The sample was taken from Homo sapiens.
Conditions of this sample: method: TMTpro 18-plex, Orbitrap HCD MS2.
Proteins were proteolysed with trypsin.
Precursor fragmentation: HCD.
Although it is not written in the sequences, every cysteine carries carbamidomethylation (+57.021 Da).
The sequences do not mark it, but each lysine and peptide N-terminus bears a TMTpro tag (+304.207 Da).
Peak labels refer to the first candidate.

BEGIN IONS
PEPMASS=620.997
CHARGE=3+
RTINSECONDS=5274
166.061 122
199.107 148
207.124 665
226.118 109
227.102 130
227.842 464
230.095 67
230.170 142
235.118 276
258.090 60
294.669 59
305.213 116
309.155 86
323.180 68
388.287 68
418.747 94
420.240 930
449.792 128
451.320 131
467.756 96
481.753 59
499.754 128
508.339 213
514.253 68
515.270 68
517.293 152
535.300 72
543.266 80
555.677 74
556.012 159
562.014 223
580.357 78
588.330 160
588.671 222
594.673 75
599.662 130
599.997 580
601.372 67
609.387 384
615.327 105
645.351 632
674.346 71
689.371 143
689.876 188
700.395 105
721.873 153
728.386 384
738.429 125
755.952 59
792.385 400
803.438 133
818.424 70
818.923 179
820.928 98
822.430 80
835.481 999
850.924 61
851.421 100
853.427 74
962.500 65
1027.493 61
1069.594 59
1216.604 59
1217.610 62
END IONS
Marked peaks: 451.320 (y1), 508.339 (y2), 609.387 (y3), 738.429 (y4), 835.481 (y5), 1069.594 (y7), 535.300 (y7^2+), 420.240 (b1), 517.293 (b2), 588.330 (b3), 645.351 (b4), 792.385 (b5), 728.386 (b5-64), 962.500 (b7-64), 599.662 (precursor-64^3+), 226.118 (PAG internal), 305.213 (cleaved tag)
Candidates, best first:
1) DPAGM(+15.99)PHPETGK | firm
Mods: oxidation on M5 | Theoretical neutral mass: 1859.9697 Da | Source protein: Bifunctional 3'-phosphoadenosine 5'-phosphosulfate synthase 1 (PAPSS1, O43252) | Taxon: Homo sapiens | Precursor neutral mass: 1859.969 Da | Residues whose order the peaks leave open: P6-H7